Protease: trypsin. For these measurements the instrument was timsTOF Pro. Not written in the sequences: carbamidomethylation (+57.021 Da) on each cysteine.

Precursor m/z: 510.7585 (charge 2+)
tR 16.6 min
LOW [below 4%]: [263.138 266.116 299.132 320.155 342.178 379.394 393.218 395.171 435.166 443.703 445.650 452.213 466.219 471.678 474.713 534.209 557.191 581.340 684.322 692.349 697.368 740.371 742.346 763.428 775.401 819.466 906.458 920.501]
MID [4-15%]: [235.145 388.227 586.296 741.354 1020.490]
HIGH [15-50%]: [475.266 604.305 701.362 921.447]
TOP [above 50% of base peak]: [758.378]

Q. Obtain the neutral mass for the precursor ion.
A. From (m/z − 1.00728) × 2 we get 1019.502 Da.

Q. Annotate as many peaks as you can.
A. 388.23 is y3 | 475.27 is y4 | 604.31 is y5 | 701.36 is y6 | 758.38 is y7 | 921.45 is y8 | 263.14 is b2 | 320.16 is b3 | 586.30 is y5-H2O | 684.32 is y6-NH3 | 342.18 is y6-H2O²⁺ | 740.37 is y7-H2O | 741.35 is y7-NH3 | 452.21 is y8-H2O²⁺ | 235.15 is a2

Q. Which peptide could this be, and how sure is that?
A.
1. VYGPESVNR, probability 99%

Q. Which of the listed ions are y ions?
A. y3, y4, y5, y6, y7 and y8.

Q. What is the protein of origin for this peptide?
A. Multidrug transporter AcrB (BKM63_15970, A0A1J7BP82), residues 813 to 821 (shared; other genes: 1).

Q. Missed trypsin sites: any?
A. No site was missed.